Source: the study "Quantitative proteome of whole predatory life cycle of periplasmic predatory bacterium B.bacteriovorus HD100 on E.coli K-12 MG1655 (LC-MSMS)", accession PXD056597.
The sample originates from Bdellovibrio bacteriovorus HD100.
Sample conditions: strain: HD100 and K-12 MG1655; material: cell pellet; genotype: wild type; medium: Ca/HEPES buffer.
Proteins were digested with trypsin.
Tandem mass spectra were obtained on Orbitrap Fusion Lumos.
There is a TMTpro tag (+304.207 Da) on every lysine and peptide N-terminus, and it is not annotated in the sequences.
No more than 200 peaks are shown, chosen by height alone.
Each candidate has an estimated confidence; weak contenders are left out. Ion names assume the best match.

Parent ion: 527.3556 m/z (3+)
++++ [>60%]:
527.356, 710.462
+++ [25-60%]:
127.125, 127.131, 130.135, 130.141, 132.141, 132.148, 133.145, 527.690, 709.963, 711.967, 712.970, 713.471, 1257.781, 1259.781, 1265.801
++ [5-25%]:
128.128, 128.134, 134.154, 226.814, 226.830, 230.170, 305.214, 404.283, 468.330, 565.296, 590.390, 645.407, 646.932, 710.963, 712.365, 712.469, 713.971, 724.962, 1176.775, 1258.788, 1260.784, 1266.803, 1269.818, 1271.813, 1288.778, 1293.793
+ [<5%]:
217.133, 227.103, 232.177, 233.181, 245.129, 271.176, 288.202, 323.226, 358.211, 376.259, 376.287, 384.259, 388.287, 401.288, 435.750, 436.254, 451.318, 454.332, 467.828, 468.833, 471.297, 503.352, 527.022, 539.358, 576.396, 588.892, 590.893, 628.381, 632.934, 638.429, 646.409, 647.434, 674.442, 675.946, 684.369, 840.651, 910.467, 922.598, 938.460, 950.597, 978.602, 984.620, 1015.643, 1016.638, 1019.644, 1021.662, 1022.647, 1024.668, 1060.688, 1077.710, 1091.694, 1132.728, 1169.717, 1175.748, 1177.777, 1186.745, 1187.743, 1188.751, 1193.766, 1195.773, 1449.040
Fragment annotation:
ion	m/z
y2	288.20
y3	401.29
y5	645.41
y6	1077.71
y6 2+	539.36
y7	1176.78
y7 2+	588.89
b1	404.28
b2	503.35
b3 2+	468.33
b5 2+	590.39
b6 2+	646.93
y2-NH3	271.18
y3-NH3	384.26
y5-NH3	628.38
y6-NH3	1060.69
a1	376.29
precursor 3+	527.36
intact tag	305.21
tag reporter	127.13
tag reporter	127.13
tag reporter	128.13
tag reporter	128.13
tag reporter	130.14
tag reporter	130.14
tag reporter	132.14
tag reporter	132.15
tag reporter	133.15
tag reporter	134.15
b3 2+ iso1	468.83
precursor 3+ iso1	527.69
b5 2+ iso1	590.89
y5 iso1	646.41
b6 2+ iso1	647.43
y7 iso1	1177.78
Best candidate: VVKPFLLR - very high
Modifications: only the fixed ones | Molecular formula: C64[13C]14H132N14[15N]4O15 | Matched intensity: 50% | Cleavages seen: 5 of 7 | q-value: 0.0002 | From protein: Penicillin-binding protein (Bd2460, Q6MKD9) | Protein positions: 485-492 | Organism: Bdellovibrio bacteriovorus | Neutral mass: 1579.045 Da | Residues whose order the peaks leave open: P4-F5, L7-R8